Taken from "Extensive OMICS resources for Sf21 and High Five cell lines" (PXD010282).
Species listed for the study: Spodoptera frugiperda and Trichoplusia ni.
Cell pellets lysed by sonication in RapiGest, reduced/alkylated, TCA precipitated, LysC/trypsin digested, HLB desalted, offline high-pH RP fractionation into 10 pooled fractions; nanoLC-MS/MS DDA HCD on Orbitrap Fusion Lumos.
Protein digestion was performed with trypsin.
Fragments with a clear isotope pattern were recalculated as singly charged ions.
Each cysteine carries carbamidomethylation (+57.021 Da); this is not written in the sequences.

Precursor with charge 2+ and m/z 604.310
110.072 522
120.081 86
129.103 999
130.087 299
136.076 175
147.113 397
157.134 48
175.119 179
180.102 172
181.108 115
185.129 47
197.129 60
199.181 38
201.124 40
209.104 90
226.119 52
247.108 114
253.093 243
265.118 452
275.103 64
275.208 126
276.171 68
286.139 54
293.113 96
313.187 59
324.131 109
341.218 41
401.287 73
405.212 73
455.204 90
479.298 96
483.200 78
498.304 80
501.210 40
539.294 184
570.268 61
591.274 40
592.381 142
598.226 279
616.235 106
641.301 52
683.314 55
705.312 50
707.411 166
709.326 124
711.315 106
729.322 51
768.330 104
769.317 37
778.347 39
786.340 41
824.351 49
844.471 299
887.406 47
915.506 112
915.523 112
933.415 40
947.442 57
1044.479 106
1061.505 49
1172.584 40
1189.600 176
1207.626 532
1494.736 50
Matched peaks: 147.113 [y(1)]; 275.208 [y(2)]; 479.298 [y(4)]; 592.381 [y(5)]; 707.411 [y(6)]; 844.471 [y(7)]; 915.506 [y(8)]; 293.113 [b(2)]; 501.210 [b(4)]; 616.235 [b(5)]; 729.322 [b(6)]; 786.340 [b(7)]; 933.415 [b(8)]; 1061.505 [b(9)]; 129.103 [y(1)-H2O]; 130.087 [y(1)-NH3]; 275.103 [b(2)-H2O]; 483.200 [b(4)-H2O]; 598.226 [b(5)-H2O]; 711.315 [b(6)-H2O]; 768.330 [b(7)-H2O]; 1044.479 [b(9)-NH3]; 265.118 [a(2)]; 181.108 [int. AH-CO]; 209.104 [int. AH]; 253.093 [int. HD]; 276.171 [int. FK]; 286.139 [int. DIG]; 324.131 [int. AHD]; 110.072 [H immonium]; 120.081 [F immonium]; 136.076 [Y immonium]
Leading candidate: EYAHDIGFKK
Chance of being right: 99%
Mods: none | Monoisotopic mass: 1206.6033 Da | Share of listed intensity explained: 67% | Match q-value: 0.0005 | Protein match: Small ribosomal subunit protein uS14 (RpS29, Q8WQI3) | Taxon: Spodoptera frugiperda | Residues the ladder does not order: E1-Y2